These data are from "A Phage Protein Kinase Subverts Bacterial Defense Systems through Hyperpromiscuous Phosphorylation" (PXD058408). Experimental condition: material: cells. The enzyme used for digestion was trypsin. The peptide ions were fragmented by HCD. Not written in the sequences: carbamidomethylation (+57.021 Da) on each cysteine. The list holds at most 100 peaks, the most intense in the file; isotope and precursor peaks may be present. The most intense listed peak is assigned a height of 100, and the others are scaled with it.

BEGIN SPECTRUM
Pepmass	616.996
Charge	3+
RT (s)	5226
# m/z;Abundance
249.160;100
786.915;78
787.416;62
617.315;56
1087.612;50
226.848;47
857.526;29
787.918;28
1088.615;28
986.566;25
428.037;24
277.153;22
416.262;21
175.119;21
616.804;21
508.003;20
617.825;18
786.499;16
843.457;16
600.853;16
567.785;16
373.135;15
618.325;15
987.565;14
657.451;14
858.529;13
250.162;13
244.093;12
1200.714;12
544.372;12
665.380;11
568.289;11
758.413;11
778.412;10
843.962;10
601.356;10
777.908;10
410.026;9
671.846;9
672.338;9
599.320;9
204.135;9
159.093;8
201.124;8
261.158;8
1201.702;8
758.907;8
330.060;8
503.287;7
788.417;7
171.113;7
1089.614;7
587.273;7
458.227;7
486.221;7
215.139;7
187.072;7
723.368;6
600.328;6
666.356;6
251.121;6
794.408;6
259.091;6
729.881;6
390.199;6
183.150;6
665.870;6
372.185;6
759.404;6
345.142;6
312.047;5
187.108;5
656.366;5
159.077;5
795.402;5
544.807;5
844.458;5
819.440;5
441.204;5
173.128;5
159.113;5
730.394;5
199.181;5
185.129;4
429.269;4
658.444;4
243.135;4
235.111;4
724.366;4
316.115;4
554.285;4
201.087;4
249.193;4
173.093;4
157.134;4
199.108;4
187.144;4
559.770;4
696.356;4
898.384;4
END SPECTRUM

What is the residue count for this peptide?
A total of 17 residues.

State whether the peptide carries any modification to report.
No reportable modification.

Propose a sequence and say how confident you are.
YLGGEELTEAEIKGALR
Confidence: 0.99

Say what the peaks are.
157.134: int. AL-CO; 159.077: int. GE-CO; 171.113: int. LG; 173.093: int. EA-CO; 175.119: y1; 185.129: int. AL; 187.072: int. GE; 187.144: int. LT-CO; 201.087: int. EA; 215.139: int. LT; 243.135: int. EL; 244.093: int. GGE; 249.160: a2; 250.162: a2 M+1; 259.091: int. EE; 277.153: b2; 316.115: int. GEE; 373.135: int. GGEE; 416.262: y4; 429.269: y8^2+; 600.853: y11^2+; 601.356: y11^2+ M+1; 656.366: y12-H2O^2+; 657.451: y6; 665.380: y12^2+; 729.881: y13^2+; 758.413: y14^2+; 777.908: y15-H2O^2+; 778.412: y15-NH3^2+; 786.499: y7; 786.915: y15^2+; 787.416: y15^2+ M+1; 787.918: y15^2+ M+2; 788.417: y15^2+ M+3; 843.457: y16^2+; 843.962: y16^2+ M+1; 844.458: y16^2+ M+2; 857.526: y8; 858.529: y8 M+1; 986.566: y9; 987.565: y9 M+1; 1087.612: y10; 1088.615: y10 M+1; 1089.614: y10 M+2; 1200.714: y11

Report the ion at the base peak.
You are looking at a2 at m/z 249.160, which corresponds to the first 2 residues (YL), charge 1+, minus CO.

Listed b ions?
b2.

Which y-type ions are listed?
y1, y4, y6, y7, y8, y9, y10, y11, y12, y13, y14, y15 and y16.

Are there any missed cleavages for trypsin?
Yes: after K13 (1 in all).